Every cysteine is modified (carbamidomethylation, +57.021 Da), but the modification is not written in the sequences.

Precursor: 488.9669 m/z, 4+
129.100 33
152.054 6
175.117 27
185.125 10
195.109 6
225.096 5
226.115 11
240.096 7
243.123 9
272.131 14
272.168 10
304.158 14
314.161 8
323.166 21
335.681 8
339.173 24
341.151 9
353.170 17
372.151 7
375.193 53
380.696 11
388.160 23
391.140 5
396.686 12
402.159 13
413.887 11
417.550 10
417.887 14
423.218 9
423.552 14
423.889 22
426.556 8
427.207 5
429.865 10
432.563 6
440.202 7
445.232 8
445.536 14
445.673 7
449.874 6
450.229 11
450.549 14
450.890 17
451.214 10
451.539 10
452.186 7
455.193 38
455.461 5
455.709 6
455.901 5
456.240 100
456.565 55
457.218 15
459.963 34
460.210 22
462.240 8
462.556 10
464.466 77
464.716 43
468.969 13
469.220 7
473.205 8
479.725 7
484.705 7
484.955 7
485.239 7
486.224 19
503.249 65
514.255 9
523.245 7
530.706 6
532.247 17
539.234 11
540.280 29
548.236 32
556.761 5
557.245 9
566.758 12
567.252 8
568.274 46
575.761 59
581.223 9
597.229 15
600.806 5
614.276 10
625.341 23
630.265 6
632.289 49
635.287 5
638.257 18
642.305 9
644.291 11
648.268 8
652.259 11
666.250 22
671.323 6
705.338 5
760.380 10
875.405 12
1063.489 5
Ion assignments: [(175.12, "y1"), (304.16, "y2"), (375.19, "y3"), (503.25, "y4"), (632.29, "y5"), (760.38, "y6"), (380.70, "y6^2"), (875.41, "y7"), (1063.49, "y9"), (532.25, "y9^2"), (575.76, "y10^2"), (644.29, "y11^2"), (429.87, "y11^3"), (272.13, "b2"), (666.25, "b5"), (402.16, "b6^2"), (445.67, "b7^2"), (597.23, "b10^2"), (485.24, "y4-18"), (486.22, "y4-17"), (243.12, "y4-18^2"), (614.28, "y5-18"), (479.73, "y8-18^2"), (523.25, "y9-18^2"), (566.76, "y10-18^2"), (567.25, "y10-17^2"), (635.29, "y11-18^2"), (341.15, "b3-98"), (455.19, "b4-98"), (568.27, "b5-98"), (705.34, "b6-98"), (353.17, "b6-98^2"), (396.69, "b7-98^2"), (440.20, "b8-98^2"), (530.71, "b9-18^2"), (548.24, "b10-98^2"), (652.26, "b11-18^2"), (638.26, "a5"), (464.47, "precursor-98^4"), (484.71, "precursor-17^4"), (225.10, "int HS"), (391.14, "int SSTD"), (464.72, "precursor-98^4+i"), (484.96, "precursor-17^4+i")]
Putative peptide: RDS[Phospho]NLHSSTDKEQAER - high
Calculated monoisotopic mass: 1951.8385 Da
Precursor mass error: -0.0 ppm
Share of listed intensity explained: 52%
Backbone bonds with an ion: 11 of 15
Source protein: MAP7 domain-containing protein 3 (MAP7D3, Q8IWC1)
Location: 227-242
Protein's organism: Homo sapiens
Precursor neutral mass: 1951.838 Da

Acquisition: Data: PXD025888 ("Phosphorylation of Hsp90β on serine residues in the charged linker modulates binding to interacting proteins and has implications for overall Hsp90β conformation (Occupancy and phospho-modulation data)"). Organism: Homo sapiens. Instrument of acquisition: Orbitrap Fusion.